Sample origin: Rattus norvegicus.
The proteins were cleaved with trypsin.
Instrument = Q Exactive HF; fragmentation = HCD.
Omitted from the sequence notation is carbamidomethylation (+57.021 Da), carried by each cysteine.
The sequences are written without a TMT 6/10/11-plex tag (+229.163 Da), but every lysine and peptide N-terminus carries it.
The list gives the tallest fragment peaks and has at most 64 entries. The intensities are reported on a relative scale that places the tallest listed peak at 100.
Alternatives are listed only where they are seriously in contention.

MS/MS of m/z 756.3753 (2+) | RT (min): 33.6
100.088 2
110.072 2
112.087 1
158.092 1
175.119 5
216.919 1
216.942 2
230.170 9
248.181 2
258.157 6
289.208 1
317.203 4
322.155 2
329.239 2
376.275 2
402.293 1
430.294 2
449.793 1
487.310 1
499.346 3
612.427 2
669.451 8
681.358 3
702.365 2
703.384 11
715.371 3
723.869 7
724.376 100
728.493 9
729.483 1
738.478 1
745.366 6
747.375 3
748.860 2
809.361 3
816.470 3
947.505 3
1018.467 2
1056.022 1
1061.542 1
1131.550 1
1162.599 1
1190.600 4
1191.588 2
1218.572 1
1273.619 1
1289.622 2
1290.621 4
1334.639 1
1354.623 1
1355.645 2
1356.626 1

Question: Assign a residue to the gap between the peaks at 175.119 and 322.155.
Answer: gap=147.036; residue=methionine (M) with oxidation; residue mass=147.035

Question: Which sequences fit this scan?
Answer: SLGTDLMNEM[Oxidation]R
Match confidence: confident, 99%

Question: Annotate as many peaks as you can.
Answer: precursor-CH4SO++ at 724.376, b5 at 703.384, intact tag at 230.170, y2-CH4SO at 258.157, y6-CH4SO at 745.366, y1 at 175.119, b1 at 317.203, b9 at 1190.600, b6 at 816.470, precursor-H2O++ at 747.375, y6 at 809.361, b7 at 947.505, y2 at 322.155, y9-CH4SO at 1018.467, y10-CH4SO at 1131.550, b8 at 1061.542, y1-NH3 at 158.092, b3 at 487.310, a9 at 1162.599, a2 at 402.293, imm R-NH3 at 112.087, a1 at 289.208

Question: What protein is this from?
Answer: Integrin beta-1 (Itgb1, P49134), residues 164 to 174.